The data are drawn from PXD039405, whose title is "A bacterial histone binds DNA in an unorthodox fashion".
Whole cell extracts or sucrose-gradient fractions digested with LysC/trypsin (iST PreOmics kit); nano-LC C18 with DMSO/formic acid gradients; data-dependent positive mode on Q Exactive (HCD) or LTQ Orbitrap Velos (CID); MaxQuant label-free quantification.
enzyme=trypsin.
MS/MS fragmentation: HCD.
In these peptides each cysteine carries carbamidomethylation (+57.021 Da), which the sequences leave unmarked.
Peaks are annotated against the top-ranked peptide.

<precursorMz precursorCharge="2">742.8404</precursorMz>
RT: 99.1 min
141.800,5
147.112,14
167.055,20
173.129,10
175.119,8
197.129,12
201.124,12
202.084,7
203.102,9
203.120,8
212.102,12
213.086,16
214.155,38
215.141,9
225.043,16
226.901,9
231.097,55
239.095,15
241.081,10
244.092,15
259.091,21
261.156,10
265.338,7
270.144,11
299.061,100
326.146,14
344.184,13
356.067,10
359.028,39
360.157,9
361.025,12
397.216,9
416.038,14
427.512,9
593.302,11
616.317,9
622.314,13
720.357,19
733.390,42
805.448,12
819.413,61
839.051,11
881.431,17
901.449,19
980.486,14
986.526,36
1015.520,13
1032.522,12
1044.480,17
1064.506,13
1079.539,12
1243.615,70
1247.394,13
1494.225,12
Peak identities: 147.11: y1 +K | 261.16: y2 +N | 733.39: y6 | 1079.54: y9 +AQM(+15.99) | 259.09: b2 +EE | 1015.52: y9-CH4SO | 241.08: b2-H2O | 231.10: a2
Possible identities:
1) EEFAQM(+15.99)PDFLNK - very likely
PTMs: oxidation on M6
Molecular formula: C66H97N15O22S
Calculated mass: 1483.6653 Da
Precursor error: +0.6 ppm
Intensity explained: 18%
Cleavages seen: 5 of 11
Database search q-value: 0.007
From protein: Peptidyl-tRNA hydrolase (pth, Q6MJR3)
Residues: 154-165
Taxon: Bdellovibrio bacteriovorus
Residues the ladder does not order: A4-M6, P7-L10